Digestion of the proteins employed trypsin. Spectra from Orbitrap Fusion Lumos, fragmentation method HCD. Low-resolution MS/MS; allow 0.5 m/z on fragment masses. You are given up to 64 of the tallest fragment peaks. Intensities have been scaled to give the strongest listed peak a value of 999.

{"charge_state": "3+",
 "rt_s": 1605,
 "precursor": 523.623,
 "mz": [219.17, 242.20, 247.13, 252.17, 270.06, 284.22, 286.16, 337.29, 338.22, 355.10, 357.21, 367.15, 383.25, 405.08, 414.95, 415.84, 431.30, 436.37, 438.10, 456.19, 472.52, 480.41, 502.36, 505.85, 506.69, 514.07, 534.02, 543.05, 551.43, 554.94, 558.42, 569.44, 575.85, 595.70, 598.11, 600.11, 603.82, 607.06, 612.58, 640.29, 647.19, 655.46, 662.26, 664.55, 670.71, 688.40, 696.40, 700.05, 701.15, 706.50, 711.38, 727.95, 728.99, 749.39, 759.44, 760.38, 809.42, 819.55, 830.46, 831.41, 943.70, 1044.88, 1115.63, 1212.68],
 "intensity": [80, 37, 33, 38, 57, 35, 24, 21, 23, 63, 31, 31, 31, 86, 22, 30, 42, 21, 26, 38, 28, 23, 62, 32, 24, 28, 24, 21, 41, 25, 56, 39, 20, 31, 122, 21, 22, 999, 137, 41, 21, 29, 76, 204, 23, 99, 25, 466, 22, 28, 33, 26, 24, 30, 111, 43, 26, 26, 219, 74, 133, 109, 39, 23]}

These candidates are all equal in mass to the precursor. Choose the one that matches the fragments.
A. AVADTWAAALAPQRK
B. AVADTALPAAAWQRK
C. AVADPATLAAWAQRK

Select C (AVADPATLAAWAQRK).

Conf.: almost certain
Fragment ions: b3 at 242.20, y2-NH3 at 286.16, b4 at 357.21, y11+++ at 405.08, y7++ at 415.84, y3 at 431.30, y4 at 502.36, y10++ at 558.42, y11-H2O++ at 598.11, y11++ at 607.06, y12++ at 664.55, y5 at 688.40, y13++ at 700.05, y14++ at 749.39, y6 at 759.44, y6 isotope at 760.38, y7 at 830.46, y7 isotope at 831.41, y8 at 943.70, y10 at 1115.63, y11 at 1212.68